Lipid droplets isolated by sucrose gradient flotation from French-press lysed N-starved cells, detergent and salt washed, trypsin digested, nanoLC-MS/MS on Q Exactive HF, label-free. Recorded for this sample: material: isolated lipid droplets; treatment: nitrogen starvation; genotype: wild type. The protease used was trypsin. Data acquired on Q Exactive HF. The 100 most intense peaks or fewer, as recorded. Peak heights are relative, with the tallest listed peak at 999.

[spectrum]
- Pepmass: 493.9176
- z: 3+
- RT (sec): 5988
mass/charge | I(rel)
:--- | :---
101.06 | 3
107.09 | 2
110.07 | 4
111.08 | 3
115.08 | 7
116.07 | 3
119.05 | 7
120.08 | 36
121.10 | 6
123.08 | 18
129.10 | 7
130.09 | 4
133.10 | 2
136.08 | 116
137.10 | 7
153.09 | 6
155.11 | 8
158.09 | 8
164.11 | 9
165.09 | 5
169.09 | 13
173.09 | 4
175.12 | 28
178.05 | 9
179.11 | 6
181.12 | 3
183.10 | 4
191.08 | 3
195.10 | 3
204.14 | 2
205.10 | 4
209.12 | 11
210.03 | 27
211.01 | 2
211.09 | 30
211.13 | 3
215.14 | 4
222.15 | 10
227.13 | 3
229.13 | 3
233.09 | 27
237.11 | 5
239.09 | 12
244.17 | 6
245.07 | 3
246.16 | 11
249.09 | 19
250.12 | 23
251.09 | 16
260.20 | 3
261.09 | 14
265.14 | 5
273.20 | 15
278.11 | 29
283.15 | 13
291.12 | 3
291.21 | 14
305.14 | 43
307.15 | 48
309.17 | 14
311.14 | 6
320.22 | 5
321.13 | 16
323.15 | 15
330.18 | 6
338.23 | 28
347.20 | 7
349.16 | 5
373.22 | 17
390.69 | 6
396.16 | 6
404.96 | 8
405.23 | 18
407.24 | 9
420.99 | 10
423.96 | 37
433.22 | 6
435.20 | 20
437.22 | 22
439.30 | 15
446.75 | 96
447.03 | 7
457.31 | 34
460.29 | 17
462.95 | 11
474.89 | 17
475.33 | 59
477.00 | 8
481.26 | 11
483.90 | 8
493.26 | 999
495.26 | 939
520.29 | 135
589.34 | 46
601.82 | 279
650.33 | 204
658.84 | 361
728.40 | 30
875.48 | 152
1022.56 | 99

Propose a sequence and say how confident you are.
YNYFFRELTAR
Match confidence: very strong, 99%

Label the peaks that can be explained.
120.08 immonium F; 136.08 immonium Y; 158.09 y1-NH3; 173.09 internal-TA; 175.12 y1; 215.14 internal-LT; 229.13 y2-NH3; 246.16 y2; 250.12 a2; 261.09 b2-NH3; 278.11 b2; 283.15 internal-YF-CO; 311.14 internal-YF; 330.18 y3-NH3; 347.20 y3; 373.22 y6 2+; 433.22 internal-FRE; 446.75 y7 2+; 460.29 y4; 520.29 y8 2+; 589.34 y5; 601.82 y9 2+; 650.33 y10-NH3 2+; 658.84 y10 2+; 728.40 y6-NH3; 875.48 y7-NH3

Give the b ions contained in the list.
b2.

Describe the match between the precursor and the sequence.
From the calculated m/z, 493.9175, an error of +0.2 ppm follows.

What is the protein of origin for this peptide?
Uncharacterized protein (CHLRE_12g483850v5, A0A2K3D1M1), residues 24 to 34.

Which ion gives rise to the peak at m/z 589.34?
The signal at m/z 589.34 is annotated y5: the last 5 residues (ELTAR), charge 1+.